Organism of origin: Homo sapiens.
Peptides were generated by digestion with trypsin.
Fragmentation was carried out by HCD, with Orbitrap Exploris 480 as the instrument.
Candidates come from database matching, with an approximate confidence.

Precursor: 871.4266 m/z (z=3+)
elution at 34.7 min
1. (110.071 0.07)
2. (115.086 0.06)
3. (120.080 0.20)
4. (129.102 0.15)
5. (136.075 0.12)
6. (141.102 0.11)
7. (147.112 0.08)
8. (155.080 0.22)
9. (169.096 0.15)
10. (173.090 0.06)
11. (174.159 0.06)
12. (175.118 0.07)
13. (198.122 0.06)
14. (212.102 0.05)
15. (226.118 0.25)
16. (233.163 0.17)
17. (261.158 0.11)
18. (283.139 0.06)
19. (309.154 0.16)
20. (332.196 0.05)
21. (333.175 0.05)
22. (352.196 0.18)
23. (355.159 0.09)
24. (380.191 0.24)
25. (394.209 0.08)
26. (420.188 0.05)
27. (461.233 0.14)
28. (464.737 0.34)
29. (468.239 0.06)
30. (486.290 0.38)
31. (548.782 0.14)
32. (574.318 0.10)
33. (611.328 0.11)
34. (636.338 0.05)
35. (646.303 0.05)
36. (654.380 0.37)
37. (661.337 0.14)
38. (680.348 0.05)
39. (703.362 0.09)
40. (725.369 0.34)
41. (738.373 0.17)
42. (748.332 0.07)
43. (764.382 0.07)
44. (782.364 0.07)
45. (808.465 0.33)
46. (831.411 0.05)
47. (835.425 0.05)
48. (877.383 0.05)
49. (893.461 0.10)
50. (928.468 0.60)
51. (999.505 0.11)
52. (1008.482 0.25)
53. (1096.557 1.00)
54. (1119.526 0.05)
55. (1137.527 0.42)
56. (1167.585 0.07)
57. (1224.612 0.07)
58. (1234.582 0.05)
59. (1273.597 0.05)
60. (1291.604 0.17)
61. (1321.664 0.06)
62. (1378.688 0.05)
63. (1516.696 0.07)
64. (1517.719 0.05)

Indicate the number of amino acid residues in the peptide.
A total of 27 residues.

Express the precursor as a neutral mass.
(m/z − 1.00728) × 3 = 2611.258 Da.

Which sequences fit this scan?
FLAAAHNPADEPGPGAPAPQELGAADK, very strong, 99%

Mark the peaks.
y(11) 1096.557
y(9) 928.468
b(11) 1137.527
y(9)^2+ 464.737
b(7) 725.369
b(10) 1008.482
internal-PQ 226.118
internal-PGPGA 380.191
internal-PG 155.080
F immonium 120.080
a(2) 233.163
y(16)^2+ 738.373
b(13) 1291.604
internal-PGPG 309.154
y(1)-H2O 129.102
internal-PA 169.096
y(14)^2+ 661.337
y(11)^2+ 548.782
y(5) 461.233
b(2) 261.158
internal-PA-CO 141.102
b(6) 611.328
y(10) 999.505
b(9) 893.461
y(6) 574.318
internal-PQE 355.159
y(7) 703.362
y(1) 147.112
internal-PAPQ 394.209
H immonium 110.071
y(13) 1224.612
y(12) 1167.585
b(16) 1516.696
internal-NPA 283.139
internal-PQ-CO 198.122
y(14) 1321.664
internal-NP 212.102
b(12) 1234.582
b(13)-H2O 1273.597
b(3) 332.196
b(11)-H2O 1119.526
y(8) 831.411
y(3) 333.175
b(13)^2+ 646.303
y(15) 1378.688

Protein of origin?
Golgin subfamily A member 8S (GOLGA8S, H3BPF8), residues 552 to 578 (shared; other genes: 3).

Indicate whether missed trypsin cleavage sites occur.
Zero.

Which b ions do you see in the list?
b2, b3, b6, b7, b9, b10, b11, b12, b13 and b16.

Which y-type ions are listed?
y1, y3, y5, y6, y7, y8, y9, y10, y11, y12, y13, y14, y15 and y16.